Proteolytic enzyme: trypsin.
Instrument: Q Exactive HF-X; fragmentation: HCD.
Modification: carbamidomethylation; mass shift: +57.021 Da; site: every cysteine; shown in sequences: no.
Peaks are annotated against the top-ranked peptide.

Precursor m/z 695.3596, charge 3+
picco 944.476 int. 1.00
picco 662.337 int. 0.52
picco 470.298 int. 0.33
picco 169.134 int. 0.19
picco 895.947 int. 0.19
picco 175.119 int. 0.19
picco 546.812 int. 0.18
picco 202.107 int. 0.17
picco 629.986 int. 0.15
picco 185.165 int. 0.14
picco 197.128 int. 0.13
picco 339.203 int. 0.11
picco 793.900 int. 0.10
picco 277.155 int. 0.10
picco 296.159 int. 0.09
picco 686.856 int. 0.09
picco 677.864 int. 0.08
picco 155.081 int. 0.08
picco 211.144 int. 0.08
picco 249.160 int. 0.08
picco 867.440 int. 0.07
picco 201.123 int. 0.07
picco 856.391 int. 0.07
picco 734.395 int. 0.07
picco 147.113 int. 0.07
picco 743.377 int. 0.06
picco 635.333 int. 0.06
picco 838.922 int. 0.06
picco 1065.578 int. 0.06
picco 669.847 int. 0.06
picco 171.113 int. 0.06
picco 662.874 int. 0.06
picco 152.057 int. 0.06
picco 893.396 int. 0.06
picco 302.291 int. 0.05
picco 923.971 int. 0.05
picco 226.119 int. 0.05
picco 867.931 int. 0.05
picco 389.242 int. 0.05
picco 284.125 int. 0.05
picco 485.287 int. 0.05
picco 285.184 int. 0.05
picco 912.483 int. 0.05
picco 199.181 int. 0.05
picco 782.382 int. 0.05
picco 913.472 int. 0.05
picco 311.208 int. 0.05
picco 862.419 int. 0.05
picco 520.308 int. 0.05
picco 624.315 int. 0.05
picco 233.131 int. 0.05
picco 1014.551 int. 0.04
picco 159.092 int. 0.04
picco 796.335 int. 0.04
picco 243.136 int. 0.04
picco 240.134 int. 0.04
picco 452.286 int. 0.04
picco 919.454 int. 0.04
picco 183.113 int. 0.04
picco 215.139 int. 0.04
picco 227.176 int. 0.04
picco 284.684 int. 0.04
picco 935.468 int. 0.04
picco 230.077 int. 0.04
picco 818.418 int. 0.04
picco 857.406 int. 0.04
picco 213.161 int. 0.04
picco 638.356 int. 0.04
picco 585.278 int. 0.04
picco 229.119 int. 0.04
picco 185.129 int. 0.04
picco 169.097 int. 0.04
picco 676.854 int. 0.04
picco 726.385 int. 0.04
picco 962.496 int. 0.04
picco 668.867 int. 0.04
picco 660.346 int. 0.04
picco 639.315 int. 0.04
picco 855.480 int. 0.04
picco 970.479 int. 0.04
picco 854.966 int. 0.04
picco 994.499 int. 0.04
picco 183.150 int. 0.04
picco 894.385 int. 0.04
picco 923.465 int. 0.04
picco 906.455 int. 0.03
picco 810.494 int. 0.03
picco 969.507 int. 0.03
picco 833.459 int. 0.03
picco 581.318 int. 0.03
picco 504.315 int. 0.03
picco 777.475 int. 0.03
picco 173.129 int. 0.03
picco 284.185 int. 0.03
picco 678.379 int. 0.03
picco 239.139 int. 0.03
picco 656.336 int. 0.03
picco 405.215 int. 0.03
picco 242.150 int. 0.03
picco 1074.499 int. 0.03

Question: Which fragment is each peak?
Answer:
- y1, 175.119
- y6, 777.475
- y6^2+, 389.242
- y9^2+, 546.812
- y11^2+, 669.847
- y12^2+, 743.377
- y13^2+, 793.900
- y14^2+, 867.440
- y15^2+, 895.947
- y16^2+, 944.476
- y16^3+, 629.986
- y17^3+, 662.337
- b2, 197.128
- y8-NH3, 962.496
- y16-H2O^2+, 935.468
- a2, 169.134

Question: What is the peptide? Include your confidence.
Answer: VPPGFTFMDISDRYVIAR 99%